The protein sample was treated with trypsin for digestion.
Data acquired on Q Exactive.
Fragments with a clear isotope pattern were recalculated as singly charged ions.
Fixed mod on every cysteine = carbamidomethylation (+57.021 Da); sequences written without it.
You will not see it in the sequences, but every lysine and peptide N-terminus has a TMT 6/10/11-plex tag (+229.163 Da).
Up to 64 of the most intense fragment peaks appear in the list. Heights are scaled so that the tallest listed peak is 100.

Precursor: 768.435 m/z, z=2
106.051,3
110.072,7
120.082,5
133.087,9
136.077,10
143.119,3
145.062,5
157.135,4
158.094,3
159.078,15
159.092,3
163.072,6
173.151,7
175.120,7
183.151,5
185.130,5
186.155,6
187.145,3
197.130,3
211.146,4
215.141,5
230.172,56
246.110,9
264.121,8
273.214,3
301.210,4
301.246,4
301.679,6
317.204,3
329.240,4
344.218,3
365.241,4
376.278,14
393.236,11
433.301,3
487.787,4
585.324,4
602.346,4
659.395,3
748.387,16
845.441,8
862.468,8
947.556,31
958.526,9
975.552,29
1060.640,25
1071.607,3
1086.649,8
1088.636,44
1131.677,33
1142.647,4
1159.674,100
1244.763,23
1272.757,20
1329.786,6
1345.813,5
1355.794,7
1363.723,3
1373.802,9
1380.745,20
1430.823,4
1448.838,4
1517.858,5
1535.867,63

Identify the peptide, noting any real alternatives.
  SERYPIIAITGS: 0.99

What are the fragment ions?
{"y1": 106.051, "Imm-Y": 136.077, "y2-H2O": 145.062, "internal-IA-CO": 157.135, "internal-TG": 159.078, "y2": 163.072, "internal-PI-CO": 183.151, "internal-IA": 185.130, "internal-IT-CO": 187.145, "internal-IT-H2O": 197.130, "internal-PI": 211.146, "internal-IT": 215.141, "tag ion": 230.172, "y3-H2O": 246.110, "y3": 264.121, "b1": 317.204, "b3-NH3": 585.324, "b3": 602.346, "b4-NH3": 748.387, "b5-NH3": 845.441, "b5": 862.468, "a6": 947.556, "b6-NH3": 958.526, "b6": 975.552, "a7": 1060.640, "b7-NH3": 1071.607, "b7": 1088.636, "a8": 1131.677, "b8-NH3": 1142.647, "b8": 1159.674, "a9": 1244.763, "b9": 1272.757, "a10": 1345.813, "b10-H2O": 1355.794, "b10": 1373.802, "b11": 1430.823, "precursor": 1535.867}